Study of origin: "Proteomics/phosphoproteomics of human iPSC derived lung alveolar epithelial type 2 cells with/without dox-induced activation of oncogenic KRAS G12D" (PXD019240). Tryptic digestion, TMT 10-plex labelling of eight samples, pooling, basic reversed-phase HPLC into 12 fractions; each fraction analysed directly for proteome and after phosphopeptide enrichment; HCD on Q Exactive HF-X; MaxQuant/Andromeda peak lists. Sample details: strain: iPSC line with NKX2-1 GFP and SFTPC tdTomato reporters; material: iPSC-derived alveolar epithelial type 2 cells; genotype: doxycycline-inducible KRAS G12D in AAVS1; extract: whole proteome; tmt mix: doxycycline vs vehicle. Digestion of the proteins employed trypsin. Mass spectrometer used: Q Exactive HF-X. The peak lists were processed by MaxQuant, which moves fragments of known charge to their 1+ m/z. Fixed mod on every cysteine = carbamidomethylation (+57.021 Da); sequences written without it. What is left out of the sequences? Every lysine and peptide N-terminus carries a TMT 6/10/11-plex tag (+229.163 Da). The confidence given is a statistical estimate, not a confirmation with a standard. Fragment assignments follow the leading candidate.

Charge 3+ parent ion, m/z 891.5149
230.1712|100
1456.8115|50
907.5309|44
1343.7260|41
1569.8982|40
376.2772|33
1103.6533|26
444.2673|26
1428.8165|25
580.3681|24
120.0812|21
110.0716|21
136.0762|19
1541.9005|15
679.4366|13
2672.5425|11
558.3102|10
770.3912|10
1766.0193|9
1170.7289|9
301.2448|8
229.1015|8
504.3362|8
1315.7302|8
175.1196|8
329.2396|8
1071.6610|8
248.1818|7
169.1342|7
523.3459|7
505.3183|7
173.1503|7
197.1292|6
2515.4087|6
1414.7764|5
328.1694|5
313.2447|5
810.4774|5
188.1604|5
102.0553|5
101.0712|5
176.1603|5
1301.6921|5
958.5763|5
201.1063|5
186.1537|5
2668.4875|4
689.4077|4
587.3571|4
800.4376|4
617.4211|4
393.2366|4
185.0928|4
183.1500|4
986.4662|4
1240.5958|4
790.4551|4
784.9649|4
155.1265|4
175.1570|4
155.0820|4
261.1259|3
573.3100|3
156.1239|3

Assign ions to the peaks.
y1 376.2772, y2 523.3459, y3 580.3681, y4 679.4366, y5 810.4774, y6 907.5309, y8 1103.6533, b1 329.2396, b2 444.2673, b3 558.3102, b5 770.3912, b7 986.4662, b8 1343.7260, b9 1456.8115, b10 1569.8982, b12 1766.0193, a1 301.2448, a8 1315.7302, a9 1428.8165, a10 1541.9005, parent 2672.5425, internal-PV-CO 169.1342, internal-PV 197.1292, internal-PM-CO 201.1063, internal-PM 229.1015, internal-VPM 328.1694, Imm-E 102.0553, Imm-F 120.0812, intact tag 230.1712

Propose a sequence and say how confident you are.
#1 VDNPDSEKLIPVPMVGFK [99%]